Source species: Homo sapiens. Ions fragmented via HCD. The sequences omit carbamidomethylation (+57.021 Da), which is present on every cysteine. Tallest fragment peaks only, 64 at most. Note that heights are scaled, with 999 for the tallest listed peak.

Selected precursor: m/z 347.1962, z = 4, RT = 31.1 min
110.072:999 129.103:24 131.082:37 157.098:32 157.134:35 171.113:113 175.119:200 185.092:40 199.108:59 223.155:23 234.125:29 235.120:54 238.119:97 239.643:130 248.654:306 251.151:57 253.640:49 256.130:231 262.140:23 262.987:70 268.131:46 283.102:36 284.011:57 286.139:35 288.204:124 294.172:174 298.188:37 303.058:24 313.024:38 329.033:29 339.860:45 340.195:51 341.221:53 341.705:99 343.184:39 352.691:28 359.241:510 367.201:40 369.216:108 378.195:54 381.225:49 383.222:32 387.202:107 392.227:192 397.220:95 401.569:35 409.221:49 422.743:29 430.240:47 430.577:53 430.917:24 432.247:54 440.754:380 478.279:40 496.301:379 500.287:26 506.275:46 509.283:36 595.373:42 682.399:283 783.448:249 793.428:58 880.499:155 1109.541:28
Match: PSALHPTSVHALR (secure)
Modified residues: none; Monoisotopic mass: 1384.7575 Da; Matched intensity: 86%; From protein: Phospholipase B1, membrane-associated (PLB1, Q6P1J6); Location: 722-734; Species: Homo sapiens; Precursor neutral mass: 1384.756 Da
Peak labels: 110.072 is immonium H, 359.241 is y3, 440.754 is y8++, 496.301 is y4, 248.654 is y4++, 682.399 is y6, 783.448 is y7, 256.130 is b3, 175.119 is y1, 392.227 is y7++, 294.172 is y8+++, 880.499 is y8, 288.204 is y2, 171.113 is internal PT-CO, 369.216 is b4, 387.202 is b8-H2O++, 341.705 is y6++, 238.119 is b3-H2O, 199.108 is internal PT, 251.151 is internal LH, 235.120 is internal HP, 432.247 is y8-NH3++, 430.577 is y12+++ isotope, 341.221 is a4, 340.195 is y9+++ isotope, 253.640 is b5++, 409.221 is internal SALH, 430.240 is y12+++, 268.131 is internal PTS-H2O, 506.275 is b5, 339.860 is y9+++, 595.373 is y5, 478.279 is a5, 185.092 is b2, 343.184 is b10+++, 298.188 is y5++, 509.283 is y9++, 286.139 is internal PTS, 383.222 is y7-H2O++, 157.098 is a2, 352.691 is b7++, 500.287 is y9-H2O++, 223.155 is internal LH-CO